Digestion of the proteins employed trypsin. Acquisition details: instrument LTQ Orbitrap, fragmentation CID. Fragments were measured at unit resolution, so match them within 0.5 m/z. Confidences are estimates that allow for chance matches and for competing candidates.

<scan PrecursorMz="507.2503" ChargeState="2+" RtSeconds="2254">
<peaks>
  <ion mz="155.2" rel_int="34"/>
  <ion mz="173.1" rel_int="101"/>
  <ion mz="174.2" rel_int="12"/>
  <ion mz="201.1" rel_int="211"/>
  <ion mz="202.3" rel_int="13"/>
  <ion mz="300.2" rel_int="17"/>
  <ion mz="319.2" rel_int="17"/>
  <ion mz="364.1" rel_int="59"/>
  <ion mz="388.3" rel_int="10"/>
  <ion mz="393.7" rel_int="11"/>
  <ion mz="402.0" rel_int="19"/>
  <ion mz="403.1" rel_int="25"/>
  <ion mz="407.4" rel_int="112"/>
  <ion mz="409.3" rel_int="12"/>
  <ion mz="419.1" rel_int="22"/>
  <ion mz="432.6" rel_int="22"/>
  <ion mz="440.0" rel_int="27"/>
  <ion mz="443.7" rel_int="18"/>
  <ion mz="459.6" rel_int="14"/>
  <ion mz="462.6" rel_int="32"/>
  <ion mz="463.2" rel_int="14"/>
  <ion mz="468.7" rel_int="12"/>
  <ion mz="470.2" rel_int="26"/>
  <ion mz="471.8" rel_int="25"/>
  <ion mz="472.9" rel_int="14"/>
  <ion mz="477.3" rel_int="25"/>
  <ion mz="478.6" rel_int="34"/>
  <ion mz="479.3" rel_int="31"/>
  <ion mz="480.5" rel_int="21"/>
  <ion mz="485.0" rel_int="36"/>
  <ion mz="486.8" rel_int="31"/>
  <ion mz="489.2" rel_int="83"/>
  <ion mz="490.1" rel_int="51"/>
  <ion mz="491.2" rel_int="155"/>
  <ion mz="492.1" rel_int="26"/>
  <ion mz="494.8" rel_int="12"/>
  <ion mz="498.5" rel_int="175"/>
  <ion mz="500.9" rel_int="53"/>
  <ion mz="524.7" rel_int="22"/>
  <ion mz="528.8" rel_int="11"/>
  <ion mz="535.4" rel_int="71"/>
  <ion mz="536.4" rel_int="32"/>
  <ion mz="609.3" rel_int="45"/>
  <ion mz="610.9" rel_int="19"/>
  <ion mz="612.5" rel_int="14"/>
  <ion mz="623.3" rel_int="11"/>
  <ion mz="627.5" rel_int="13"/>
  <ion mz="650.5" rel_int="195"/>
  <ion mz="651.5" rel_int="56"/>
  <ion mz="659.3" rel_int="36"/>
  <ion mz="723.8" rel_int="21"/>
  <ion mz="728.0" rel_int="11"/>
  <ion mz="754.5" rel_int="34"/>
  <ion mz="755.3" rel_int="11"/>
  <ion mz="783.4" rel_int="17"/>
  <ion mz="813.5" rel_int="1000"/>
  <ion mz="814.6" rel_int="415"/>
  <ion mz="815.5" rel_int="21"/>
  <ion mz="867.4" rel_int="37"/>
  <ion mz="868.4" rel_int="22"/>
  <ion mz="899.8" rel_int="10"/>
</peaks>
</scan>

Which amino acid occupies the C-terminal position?
That is lysine (K).

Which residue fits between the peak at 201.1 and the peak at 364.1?
The interval measures 163.0 and matches tyrosine (Y), residue mass 163.1.

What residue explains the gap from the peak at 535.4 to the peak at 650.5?
The two peaks differ by 115.1; this matches aspartate (D), residue mass 115.0.

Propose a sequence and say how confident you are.
1) AEYDFQIK (very strong, 99%)

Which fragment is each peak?
813.5 y6; 814.6 y6 M+1; 201.1 b2; 650.5 y5; 498.5 precursor-H2O++; 407.4 y6++; 173.1 a2; 535.4 y4; 364.1 b3; 651.5 y5 M+1; 867.4 b7; 754.5 b6; 536.4 y4 M+1; 479.3 b4; 471.8 y7++; 868.4 b7 M+1; 755.3 b6 M+1

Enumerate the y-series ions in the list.
y4, y5, y6 and y7.

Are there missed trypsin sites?
No, none.

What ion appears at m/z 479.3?
That's b4 at m/z 479.3, in other words the first 4 residues (AEYD), charge 1+.

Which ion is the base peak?
The signal at m/z 813.5 corresponds to y6, namely the last 6 residues (YDFQIK), charge 1+.